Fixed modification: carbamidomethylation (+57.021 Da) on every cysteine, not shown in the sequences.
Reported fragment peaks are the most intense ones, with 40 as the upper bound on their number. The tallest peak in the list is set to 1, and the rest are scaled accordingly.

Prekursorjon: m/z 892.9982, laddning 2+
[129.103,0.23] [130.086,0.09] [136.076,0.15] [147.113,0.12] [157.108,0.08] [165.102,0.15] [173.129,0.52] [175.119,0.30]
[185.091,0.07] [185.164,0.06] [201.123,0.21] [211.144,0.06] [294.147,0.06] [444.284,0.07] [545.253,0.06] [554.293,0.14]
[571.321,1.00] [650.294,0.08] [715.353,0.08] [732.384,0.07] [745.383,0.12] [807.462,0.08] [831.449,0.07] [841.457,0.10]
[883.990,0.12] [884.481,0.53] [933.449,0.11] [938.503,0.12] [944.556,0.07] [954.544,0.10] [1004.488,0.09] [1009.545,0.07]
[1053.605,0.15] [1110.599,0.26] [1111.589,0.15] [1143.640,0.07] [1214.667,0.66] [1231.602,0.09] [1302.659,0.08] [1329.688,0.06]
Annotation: 571.321 = b5 | 1214.667 = y11 | 884.481 = prec-NH3^2 | 175.119 = y1 | 1053.605 = b10 | 554.293 = b5-NH3 | 883.990 = prec-H2O^2 | 954.544 = b9 | 841.457 = b8 | 157.108 = y1-H2O | 715.353 = y6-NH3 | 732.384 = y6 | 831.449 = y7 | 1143.640 = y10 | 545.253 = y4-NH3 | 1329.688 = y12
Call: RSVLDAAQIVGLNCLR
Reliability: 90%
Alternative assignments: nothing close
Modifications: only the fixed ones
Calculated mass: 1783.9727 Da
Precursor mass error: +5.1 ppm
Share of listed intensity explained: 54%
Cleavages seen: 7 of 15

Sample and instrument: The sample was prepared from Homo sapiens. Conditions of this sample: material: cell line; strain: JHOS4. Digestion protease: trypsin. Method used for fragmentation: HCD.